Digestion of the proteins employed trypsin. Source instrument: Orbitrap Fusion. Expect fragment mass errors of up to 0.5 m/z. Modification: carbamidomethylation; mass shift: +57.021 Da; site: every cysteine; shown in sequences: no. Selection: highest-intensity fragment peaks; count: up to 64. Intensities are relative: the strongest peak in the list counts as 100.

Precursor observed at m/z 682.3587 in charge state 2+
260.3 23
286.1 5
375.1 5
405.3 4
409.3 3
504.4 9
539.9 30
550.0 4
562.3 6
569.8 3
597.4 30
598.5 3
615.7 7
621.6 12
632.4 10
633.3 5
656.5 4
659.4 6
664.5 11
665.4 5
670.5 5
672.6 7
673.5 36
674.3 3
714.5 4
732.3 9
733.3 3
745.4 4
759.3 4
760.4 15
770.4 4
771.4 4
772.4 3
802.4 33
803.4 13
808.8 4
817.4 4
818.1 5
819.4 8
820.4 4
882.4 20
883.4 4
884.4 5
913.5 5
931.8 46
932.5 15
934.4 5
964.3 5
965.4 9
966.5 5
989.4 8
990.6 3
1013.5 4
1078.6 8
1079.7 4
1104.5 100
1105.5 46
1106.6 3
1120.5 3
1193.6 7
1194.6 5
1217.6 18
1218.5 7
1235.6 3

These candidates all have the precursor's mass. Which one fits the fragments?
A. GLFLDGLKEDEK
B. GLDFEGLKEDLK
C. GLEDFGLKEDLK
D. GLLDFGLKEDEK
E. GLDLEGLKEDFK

B: GLDFEGLKEDLK. The number of matched b and y ions is 5 for A, 17 for B, 13 for C, 6 for D and 8 for E.

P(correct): 0.99
What each peak is: y2+ = 260.3; b3+ = 286.1; y3+ = 375.1; y4+ = 504.4; y9++ = 539.9; b5+ = 562.3; y10++ = 597.4; y5+ = 632.4; y5+ 13C = 633.3; prec-H2O++ = 673.5; b7-H2O+ = 714.5; b7+ = 732.3; b7+ 13C = 733.3; y6+ = 745.4; y7+ = 802.4; y7+ 13C = 803.4; y8-H2O+ = 913.5; y8+ = 931.8; b9+ = 989.4; b9+ 13C = 990.6; y9+ = 1078.6; y9+ 13C = 1079.7; b10+ = 1104.5; b10+ 13C = 1105.5; y10+ = 1193.6; y10+ 13C = 1194.6; b11+ = 1217.6; b11+ 13C = 1218.5